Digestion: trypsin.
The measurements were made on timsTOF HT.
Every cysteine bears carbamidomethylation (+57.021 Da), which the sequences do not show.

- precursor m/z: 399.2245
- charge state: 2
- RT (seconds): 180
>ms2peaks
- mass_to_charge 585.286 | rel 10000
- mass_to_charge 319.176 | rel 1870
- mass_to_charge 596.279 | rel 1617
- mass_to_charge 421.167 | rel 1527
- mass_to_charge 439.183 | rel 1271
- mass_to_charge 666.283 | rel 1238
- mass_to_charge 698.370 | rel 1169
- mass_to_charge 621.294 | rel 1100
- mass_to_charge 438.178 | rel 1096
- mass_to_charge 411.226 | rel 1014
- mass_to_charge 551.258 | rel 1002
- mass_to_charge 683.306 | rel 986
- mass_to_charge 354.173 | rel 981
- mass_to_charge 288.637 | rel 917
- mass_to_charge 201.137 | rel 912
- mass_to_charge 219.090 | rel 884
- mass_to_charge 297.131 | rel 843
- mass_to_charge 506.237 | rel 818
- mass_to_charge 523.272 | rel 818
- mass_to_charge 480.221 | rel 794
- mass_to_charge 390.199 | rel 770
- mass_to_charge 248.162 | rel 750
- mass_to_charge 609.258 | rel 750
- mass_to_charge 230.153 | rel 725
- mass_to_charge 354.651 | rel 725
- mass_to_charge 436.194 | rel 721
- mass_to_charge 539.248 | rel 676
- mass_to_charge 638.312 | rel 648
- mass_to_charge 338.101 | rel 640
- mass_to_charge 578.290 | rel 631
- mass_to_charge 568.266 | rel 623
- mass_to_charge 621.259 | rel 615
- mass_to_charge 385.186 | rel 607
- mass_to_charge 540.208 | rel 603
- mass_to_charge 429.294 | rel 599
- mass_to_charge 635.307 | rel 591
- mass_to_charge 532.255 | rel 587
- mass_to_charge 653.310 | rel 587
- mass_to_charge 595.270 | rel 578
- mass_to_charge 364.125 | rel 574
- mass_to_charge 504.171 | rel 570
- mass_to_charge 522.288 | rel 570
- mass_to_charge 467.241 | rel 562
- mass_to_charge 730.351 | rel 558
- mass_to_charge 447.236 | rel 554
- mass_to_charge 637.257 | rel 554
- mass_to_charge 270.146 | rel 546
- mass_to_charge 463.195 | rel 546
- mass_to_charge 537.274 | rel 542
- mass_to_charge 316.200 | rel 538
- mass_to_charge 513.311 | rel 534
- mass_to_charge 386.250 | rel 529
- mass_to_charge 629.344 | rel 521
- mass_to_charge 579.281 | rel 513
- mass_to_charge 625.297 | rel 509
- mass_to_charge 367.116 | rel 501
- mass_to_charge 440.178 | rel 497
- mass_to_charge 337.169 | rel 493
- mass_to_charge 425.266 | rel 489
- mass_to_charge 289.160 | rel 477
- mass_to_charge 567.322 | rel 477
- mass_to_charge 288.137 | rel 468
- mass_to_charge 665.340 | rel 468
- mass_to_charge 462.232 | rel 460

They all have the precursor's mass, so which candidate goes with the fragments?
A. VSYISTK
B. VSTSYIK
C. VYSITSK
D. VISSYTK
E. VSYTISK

D
Counting the matched b and y ions gives 2 for A, 1 for B, 1 for C, 4 for D and 1 for E.

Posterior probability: 90%
Fragment annotation: [(248.162, "y2+"), (411.226, "y3+"), (585.286, "y5+"), (698.370, "y6+"), (230.153, "y2-H2O+"), (568.266, "y5-NH3+"), (439.183, "int(SSYT)")]